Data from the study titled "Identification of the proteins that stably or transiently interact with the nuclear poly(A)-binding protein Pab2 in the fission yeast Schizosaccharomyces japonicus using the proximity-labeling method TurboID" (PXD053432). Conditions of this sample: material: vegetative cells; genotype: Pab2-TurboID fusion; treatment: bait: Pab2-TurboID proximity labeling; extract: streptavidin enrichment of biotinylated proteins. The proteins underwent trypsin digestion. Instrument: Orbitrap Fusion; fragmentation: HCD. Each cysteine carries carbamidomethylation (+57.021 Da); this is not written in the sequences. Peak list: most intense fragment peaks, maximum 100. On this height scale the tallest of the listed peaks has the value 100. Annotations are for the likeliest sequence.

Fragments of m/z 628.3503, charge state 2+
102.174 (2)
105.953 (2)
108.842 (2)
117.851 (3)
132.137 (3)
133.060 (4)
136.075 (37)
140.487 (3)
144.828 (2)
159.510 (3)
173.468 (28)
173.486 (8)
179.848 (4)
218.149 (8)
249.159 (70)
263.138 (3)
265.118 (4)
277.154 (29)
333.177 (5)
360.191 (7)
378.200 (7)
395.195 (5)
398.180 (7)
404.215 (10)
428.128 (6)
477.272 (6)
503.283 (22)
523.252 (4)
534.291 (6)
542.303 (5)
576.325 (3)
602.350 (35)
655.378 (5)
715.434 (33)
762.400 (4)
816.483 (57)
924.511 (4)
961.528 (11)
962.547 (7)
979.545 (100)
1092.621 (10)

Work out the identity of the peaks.
136.075 (imm(Y)), 218.149 (y_2+), 249.159 (a_2+), 265.118 (internal YT), 277.154 (b_2+), 333.177 (y_3+), 360.191 (internal LYT-H2O), 378.200 (internal LYT), 404.215 (y_4+), 477.272 (internal YTLV), 503.283 (y_5+), 523.252 (b_4-H2O+), 602.350 (y_6+), 715.434 (y_7+), 816.483 (y_8+), 961.528 (y_9-H2O+), 979.545 (y_9+), 1092.621 (y_10+)

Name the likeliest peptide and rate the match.
YLYTLVVADAK (0.99)

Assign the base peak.
Ion: y_9+. m/z: 979.545. Corresponds to the last 9 residues (YTLVVADAK), charge 1+.

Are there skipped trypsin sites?
None present.

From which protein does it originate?
60S ribosomal protein L38 (rpl38b, B6JZN9), residues 42 to 52 (not unique: other genes encoding it, 1).